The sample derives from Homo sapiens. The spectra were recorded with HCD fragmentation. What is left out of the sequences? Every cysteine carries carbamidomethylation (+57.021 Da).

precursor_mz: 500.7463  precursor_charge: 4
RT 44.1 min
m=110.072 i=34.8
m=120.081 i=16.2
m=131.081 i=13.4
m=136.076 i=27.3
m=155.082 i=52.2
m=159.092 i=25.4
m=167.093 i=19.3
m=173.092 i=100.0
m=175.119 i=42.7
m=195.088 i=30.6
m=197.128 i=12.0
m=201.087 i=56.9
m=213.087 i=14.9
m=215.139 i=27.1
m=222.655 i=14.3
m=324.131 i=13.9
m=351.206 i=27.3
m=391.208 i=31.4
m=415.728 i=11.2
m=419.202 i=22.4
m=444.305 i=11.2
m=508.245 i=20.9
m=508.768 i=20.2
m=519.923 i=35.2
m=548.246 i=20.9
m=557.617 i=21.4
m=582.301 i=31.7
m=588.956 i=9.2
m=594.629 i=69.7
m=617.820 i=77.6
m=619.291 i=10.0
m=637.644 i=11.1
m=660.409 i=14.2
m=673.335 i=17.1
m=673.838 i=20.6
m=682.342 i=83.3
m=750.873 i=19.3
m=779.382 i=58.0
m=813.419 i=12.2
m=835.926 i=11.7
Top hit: AEELGHEAFWEQELRR - firm
Modifications: none
Molecular formula: C88H130N26O28
Calculated monoisotopic mass: 1998.9548 Da
Bonds covered: 12 of 15
Protein: Ras association domain-containing protein 7 (RASSF7, Q02833)
Observed mass: 1998.956 Da
Annotation:
m=110.072 i=34.8 imm(H)
m=120.081 i=16.2 imm(F)
m=131.081 i=13.4 ?
m=136.076 i=27.3 ?
m=155.082 i=52.2 ?
m=159.092 i=25.4 imm(W)
m=167.093 i=19.3 GH-28 internal
m=173.092 i=100.0 a2
m=175.119 i=42.7 y1
m=195.088 i=30.6 GH internal
m=197.128 i=12.0 ?
m=201.087 i=56.9 b2
m=213.087 i=14.9 ?
m=215.139 i=27.1 ?
m=222.655 i=14.3 y3^2
m=324.131 i=13.9 GHE internal
m=351.206 i=27.3 y5^2
m=391.208 i=31.4 ?
m=415.728 i=11.2 y6^2
m=419.202 i=22.4 ?
m=444.305 i=11.2 y3
m=508.245 i=20.9 ?
m=508.768 i=20.2 y7^2
m=519.923 i=35.2 y12^3
m=548.246 i=20.9 ?
m=557.617 i=21.4 y13^3
m=582.301 i=31.7 y8^2
m=588.956 i=9.2 ?
m=594.629 i=69.7 ?
m=617.820 i=77.6 y9^2
m=619.291 i=10.0 ?
m=637.644 i=11.1 ?
m=660.409 i=14.2 ?
m=673.335 i=17.1 y10-18^2
m=673.838 i=20.6 y10-18^2 13C
m=682.342 i=83.3 y10^2
m=750.873 i=19.3 y11^2
m=779.382 i=58.0 y12^2
m=813.419 i=12.2 y6-17
m=835.926 i=11.7 y13^2